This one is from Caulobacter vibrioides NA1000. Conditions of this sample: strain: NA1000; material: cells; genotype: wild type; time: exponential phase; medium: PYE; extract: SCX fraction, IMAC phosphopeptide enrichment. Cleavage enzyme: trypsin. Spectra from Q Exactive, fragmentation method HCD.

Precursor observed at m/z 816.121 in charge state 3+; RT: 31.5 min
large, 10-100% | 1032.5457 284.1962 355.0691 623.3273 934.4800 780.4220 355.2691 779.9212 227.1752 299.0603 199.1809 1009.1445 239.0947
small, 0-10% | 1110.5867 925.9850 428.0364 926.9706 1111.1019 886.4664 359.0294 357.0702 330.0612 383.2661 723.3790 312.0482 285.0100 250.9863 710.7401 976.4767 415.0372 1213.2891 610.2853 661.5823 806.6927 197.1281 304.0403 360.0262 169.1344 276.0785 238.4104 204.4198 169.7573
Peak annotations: 723.38 = y13 2+, 779.92 = y14 2+ +L, 934.48 = y17 2+ +PPD, 1032.55 = y19 2+ +PV, 1110.59 = y21 2+ +GV, 227.18 = b2 +LL, 284.20 = b3 +G, 383.27 = b4 +V, 925.99 = y17-NH3 2+, 199.18 = a2, 355.27 = a4, 169.13 = internal VP-CO, 197.13 = internal VP, 780.42 = y14 2+ isotope
Proposed peptide: LLGVPVPPDLPFNELGTSPATRR
Certainty: 90%
Formula: C111H180N30O32 | Theoretical neutral mass: 2445.3380 Da | Explained intensity: 60% | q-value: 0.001 | Protein: Nucleoside-diphosphate-sugar epimerase (CCNA_01108, A0A0H3C7B7) | Location: 226-248 | Order not fixed by the main ion series: P5-V6, P7-D9, P11-R23